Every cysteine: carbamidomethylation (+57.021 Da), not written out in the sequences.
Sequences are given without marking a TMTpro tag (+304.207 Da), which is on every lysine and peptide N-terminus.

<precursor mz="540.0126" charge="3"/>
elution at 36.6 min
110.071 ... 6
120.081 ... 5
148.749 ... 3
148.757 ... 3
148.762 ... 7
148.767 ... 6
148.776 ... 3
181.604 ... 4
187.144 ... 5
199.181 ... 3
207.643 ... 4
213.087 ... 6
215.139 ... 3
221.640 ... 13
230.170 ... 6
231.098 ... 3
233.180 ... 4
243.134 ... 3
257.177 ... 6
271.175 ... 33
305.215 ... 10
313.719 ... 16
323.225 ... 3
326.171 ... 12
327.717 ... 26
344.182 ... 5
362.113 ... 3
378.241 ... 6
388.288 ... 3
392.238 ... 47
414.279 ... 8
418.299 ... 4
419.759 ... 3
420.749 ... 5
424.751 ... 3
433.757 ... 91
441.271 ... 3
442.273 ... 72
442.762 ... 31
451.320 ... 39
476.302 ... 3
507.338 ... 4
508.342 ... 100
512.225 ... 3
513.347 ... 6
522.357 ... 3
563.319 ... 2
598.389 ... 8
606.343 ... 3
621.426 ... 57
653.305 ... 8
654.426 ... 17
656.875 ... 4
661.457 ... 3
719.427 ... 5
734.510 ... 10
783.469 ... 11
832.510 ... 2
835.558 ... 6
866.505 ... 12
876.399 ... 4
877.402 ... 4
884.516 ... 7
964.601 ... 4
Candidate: HVIETLIGK
Assignment confidence: almost certain
Not ruled out: none
Precursor mass error: +3.0 ppm; Neutral mass: 1617.016 Da; Specificity: one end was not made by the enzyme
Peak assignments:
110.07  imm H
187.14  internal TL-CO
213.09  internal ET-H2O
215.14  internal TL
221.64  b1(2+)
231.10  internal ET
243.13  internal IE
271.18  b2(2+)
305.22  whole tag
326.17  internal IET-H2O
327.72  b3(2+)
344.18  internal IET
392.24  b4(2+)
414.28  a1
433.76  b5-H2O(2+)
442.27  b1
442.76  b5(2+)
451.32  y1
508.34  y2
513.35  a2
621.43  y3
654.43  b3
734.51  y4
783.47  b4
835.56  y5
866.51  b5-H2O
884.52  b5
964.60  y6

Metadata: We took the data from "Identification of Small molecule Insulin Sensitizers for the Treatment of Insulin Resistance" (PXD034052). organism=Mus musculus. Experimental condition: multiplex: pooled TMTpro-16plex channels of mixed experimental conditions. Proteins were proteolysed with trypsin. Spectra were recorded on Orbitrap Eclipse using HCD fragmentation.